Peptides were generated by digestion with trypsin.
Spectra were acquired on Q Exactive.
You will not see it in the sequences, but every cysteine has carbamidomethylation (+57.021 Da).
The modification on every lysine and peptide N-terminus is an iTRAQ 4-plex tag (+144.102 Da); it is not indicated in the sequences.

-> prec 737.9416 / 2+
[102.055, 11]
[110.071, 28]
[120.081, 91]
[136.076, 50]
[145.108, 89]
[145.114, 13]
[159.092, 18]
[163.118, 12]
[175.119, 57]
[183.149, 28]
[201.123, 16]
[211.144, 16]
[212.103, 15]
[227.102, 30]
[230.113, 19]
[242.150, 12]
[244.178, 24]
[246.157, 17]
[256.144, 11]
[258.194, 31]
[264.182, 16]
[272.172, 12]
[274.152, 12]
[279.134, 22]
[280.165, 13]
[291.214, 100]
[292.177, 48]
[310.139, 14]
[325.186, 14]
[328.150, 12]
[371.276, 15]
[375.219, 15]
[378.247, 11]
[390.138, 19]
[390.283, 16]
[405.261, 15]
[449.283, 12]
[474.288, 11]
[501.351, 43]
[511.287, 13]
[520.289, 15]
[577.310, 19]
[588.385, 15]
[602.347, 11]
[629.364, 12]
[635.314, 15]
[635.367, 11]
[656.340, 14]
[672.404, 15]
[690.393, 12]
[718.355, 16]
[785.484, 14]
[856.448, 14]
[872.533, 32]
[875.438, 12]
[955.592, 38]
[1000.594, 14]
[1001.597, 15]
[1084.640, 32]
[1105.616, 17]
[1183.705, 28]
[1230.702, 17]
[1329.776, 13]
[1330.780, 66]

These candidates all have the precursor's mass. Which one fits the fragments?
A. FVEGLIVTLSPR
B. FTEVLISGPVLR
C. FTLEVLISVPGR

Answer: A
Per candidate, the matched b and y ions number 11 for A, 3 for B and 3 for C.

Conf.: 0.99
Ions assigned:
y1 +R	175.119
y2 +P	272.172
y6	672.404
y7 +I	785.484
y9 +GL	955.592
y10 +E	1084.640
y11 +V	1183.705
b1 +F	292.177
b3 +VE	520.289
b4 +G	577.310
b5 +L	690.393
a1	264.182
immonium E	102.055
immonium F	120.081
tag ion	145.108